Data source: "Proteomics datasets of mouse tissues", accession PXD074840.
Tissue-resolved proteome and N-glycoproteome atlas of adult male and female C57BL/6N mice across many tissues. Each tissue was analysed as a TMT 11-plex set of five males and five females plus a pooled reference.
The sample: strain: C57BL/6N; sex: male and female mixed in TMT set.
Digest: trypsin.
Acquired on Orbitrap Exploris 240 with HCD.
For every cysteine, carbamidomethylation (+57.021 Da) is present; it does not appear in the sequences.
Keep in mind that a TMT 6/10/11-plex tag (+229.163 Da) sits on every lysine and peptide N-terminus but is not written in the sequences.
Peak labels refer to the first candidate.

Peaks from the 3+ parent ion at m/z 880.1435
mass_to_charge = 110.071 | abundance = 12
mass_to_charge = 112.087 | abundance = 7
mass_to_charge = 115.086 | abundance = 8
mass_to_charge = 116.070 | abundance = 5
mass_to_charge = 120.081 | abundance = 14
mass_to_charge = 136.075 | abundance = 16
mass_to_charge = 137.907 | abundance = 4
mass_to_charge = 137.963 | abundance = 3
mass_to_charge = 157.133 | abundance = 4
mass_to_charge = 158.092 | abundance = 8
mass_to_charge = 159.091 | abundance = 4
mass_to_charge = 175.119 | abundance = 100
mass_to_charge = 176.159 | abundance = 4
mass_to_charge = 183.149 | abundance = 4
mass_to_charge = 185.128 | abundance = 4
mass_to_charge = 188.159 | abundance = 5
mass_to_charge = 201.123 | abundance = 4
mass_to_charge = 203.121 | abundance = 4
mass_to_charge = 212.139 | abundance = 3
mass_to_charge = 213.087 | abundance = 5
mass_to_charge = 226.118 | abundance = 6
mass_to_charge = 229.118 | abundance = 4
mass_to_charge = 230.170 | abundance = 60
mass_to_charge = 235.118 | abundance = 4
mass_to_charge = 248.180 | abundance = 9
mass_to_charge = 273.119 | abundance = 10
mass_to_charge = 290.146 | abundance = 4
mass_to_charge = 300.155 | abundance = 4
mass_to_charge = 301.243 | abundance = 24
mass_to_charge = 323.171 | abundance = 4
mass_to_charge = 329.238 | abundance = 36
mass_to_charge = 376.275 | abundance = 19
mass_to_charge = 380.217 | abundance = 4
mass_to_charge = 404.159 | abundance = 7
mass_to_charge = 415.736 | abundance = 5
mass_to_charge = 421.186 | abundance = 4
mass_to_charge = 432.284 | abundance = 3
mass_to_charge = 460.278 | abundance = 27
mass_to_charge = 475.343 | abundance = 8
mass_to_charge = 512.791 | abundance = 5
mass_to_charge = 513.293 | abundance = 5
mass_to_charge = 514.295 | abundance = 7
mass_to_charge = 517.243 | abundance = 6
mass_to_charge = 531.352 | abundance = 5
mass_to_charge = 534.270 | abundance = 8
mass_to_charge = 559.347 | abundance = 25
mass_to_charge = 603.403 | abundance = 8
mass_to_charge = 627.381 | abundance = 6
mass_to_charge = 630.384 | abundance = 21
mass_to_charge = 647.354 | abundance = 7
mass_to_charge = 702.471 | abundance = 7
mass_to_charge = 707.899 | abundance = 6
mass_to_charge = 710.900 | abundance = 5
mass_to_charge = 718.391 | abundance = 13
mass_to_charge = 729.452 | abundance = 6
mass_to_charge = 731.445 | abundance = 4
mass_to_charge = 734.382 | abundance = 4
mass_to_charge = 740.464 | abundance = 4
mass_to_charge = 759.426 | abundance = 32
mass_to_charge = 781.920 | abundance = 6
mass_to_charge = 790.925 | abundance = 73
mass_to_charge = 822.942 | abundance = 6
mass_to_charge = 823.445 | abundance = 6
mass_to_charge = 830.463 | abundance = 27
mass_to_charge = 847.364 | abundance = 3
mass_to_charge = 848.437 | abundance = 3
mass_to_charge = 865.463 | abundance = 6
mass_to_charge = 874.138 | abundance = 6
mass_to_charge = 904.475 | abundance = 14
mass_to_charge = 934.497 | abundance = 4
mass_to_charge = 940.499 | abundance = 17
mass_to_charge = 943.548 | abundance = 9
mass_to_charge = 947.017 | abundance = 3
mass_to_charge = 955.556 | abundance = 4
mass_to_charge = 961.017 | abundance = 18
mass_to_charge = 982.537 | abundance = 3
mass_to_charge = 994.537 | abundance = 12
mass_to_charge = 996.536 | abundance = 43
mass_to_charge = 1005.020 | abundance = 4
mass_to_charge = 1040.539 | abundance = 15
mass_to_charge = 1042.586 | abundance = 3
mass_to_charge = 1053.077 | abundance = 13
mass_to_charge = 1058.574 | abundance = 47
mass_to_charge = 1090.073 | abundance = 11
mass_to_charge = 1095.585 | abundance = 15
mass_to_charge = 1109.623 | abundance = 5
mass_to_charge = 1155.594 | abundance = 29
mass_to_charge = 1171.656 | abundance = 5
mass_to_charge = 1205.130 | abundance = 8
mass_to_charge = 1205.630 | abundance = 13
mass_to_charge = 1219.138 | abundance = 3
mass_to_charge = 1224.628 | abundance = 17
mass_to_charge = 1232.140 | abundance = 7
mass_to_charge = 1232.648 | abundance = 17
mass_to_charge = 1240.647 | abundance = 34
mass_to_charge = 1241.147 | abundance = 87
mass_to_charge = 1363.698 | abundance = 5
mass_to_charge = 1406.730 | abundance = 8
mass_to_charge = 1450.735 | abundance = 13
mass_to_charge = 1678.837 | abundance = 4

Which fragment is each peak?
y1 +R at 175.119, y2 +D at 290.146, y3 +M at 421.186, y4 +L at 534.270, y5 +I at 647.354, y6 +A at 718.391, y8 +YL at 994.537, y9 +T at 1095.585, y10 +E at 1224.628, y12++ +SR at 734.382, y13++ +I at 790.925, y14++ +D at 848.437, y16++ +AL at 940.499, y17++ +E at 1005.020, y18++ +A at 1040.539, y19++ +V at 1090.073, y20++ +M at 1155.594, b1 +V at 329.238, b2 +M at 460.278, b3 +V at 559.347, b4 +A at 630.384, b5 +E at 759.426, b6 +A at 830.463, b7 +L at 943.548, b8 +D at 1058.574, b9 +I at 1171.656, b11++ +SR at 707.899, b13++ +ET at 822.942, b14++ +Y at 904.475, b15++ +L at 961.017, b16++ +A at 996.536, b17++ +I at 1053.077, b18++ +L at 1109.623, b20++ +MD at 1232.648, y1-NH3 at 158.092, y2-NH3 at 273.119, y3-NH3 at 404.159, y4-NH3 at 517.243, y11-NH3 at 1363.698, y12-NH3 at 1450.735, y13-H2O++ at 781.920, y14-NH3 at 1678.837, a1 at 301.243, a2 at 432.284, a3 at 531.352, parent-H2O+++ at 874.138, AL-CO internal at 157.133, AL internal at 185.128, IS internal at 201.123, LD internal at 229.118, VAE internal at 300.155, imm(R-NH3) at 112.087, imm(Y) at 136.075, whole tag at 230.170, b13++ 13C at 823.445

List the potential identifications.
VMVAEALDISRETYLAILMDR
Match confidence: very high

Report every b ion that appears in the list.
b1, b2, b3, b4, b5, b6, b7, b8, b9, b11, b13, b14, b15, b16, b17, b18 and b20.

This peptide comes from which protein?
Succinate--CoA ligase [GDP-forming] subunit beta, mitochondrial (Suclg2, Q9Z2I8), residues 141 to 161.

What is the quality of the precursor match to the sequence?
Theory gives m/z 880.1430; the error is then +0.5 ppm.

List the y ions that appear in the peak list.
y1, y2, y3, y4, y5, y6, y8, y9, y10, y12, y13, y14, y16, y17, y18, y19 and y20.